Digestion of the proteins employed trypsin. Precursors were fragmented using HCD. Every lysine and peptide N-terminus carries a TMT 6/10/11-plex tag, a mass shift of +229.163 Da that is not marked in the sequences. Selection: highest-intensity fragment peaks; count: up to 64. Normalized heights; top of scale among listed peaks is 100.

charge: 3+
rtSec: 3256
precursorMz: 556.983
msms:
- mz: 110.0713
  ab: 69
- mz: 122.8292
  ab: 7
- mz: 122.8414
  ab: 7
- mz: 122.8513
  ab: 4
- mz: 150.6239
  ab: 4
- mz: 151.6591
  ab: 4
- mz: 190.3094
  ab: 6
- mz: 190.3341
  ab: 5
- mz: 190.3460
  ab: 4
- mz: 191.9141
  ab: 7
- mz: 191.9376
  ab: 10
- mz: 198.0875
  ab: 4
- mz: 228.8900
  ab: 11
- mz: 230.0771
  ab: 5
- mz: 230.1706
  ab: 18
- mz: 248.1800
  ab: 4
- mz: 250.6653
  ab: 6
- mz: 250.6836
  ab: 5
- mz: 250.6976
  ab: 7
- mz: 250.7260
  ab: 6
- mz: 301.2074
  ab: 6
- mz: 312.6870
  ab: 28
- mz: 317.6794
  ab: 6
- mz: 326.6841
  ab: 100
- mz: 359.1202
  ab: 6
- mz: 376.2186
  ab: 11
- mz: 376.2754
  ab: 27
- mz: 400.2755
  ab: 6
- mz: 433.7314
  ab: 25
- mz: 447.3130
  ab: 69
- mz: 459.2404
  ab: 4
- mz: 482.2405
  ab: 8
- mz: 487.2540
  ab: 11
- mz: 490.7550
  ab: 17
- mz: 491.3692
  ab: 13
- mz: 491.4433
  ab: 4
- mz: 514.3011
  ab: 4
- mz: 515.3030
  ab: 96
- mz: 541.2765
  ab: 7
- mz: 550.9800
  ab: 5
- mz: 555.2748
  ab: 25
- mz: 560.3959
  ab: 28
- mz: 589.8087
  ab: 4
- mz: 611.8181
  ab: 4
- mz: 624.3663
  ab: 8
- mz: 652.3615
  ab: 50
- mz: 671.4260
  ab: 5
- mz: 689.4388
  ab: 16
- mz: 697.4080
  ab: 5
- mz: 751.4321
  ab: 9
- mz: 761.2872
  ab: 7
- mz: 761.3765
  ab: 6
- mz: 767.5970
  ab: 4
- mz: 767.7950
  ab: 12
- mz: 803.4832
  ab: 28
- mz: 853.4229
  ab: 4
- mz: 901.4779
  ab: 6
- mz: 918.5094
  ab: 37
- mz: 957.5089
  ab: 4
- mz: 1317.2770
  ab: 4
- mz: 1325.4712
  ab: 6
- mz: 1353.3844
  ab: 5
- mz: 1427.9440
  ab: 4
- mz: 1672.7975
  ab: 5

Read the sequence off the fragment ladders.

Precursor record: m/z 556.983 | charge 3+ | neutral mass 1667.927 Da.

Starting from water plus a proton (19.018), the y series reads from the C-terminus:
y1 376.2754: +357.2576 = K(+229.16)
y2 447.3130: +71.0376 = A
y3 560.3959: +113.0829 = L/I
y4 689.4388: +129.0429 = E
y5 803.4832: +114.0444 = N
y6 918.5094: +115.0262 = tentatively D
MH+ minus the last y ion: 750.43 = a gap (residues unknown)

b ladder from the N-terminus, baseline proton = 1.007:
b1 301.2074: +300.2001 = A with the terminal +229.16
b2 400.2755: +99.0681 = V
b3 515.3030: +115.0275 = D
b4 652.3615: +137.0585 = H
b5 751.4321: +99.0706 = V

Reading, N- to C-terminus: AVDHV{115.0262}NELAK (unresolved stretches are given as masses). L stands for leucine or isoleucine, which have the same mass.

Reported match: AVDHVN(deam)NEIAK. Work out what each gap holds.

N(deam) accounts for the 115.0262 gap (calc. 115.027).
The whole peptide comes to 1667.925 Da, against 1667.927 measured.

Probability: 98%
Interpreted peaks:
* 110.0713 = immonium H
* 230.0771 = int. N(deam)N
* 230.1706 = intact tag
* 301.2074 = b1
* 317.6794 = b4-18^2
* 326.6841 = b4^2
* 359.1202 = int. N(deam)NE
* 376.2186 = b5^2
* 376.2754 = y1
* 400.2755 = b2
* 433.7314 = b6^2
* 447.3130 = y2
* 482.2405 = b7-17^2
* 490.7550 = b7^2
* 515.3030 = b3
* 550.9800 = precursor-18^3
* 555.2748 = b8^2
* 560.3959 = y3
* 611.8181 = b9^2
* 624.3663 = a4
* 652.3615 = b4
* 671.4260 = y4-18
* 689.4388 = y4
* 751.4321 = b5
* 803.4832 = y5
* 901.4779 = y6-17
* 918.5094 = y6